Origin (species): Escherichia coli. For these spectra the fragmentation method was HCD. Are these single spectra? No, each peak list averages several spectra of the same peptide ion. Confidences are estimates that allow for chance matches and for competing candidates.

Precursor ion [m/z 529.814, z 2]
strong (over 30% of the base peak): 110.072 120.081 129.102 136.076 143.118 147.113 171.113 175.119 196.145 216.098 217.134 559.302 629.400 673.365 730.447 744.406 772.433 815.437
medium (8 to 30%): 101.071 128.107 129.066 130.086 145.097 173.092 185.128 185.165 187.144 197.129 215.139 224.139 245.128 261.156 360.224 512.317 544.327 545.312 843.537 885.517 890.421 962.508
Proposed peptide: TNITGVIVNK (almost certain, 99%)
Molecular formula: C46H83N13O15
Share of listed intensity explained: 31%
Protein match: Phosphate acetyltransferase (pta, P0A9M8)
Annotation:
129.102  y1-H2O
130.086  y1-NH3
147.113  y1
216.098  b2
261.156  y2
360.224  y3
629.400  y6
730.447  y7
843.537  y8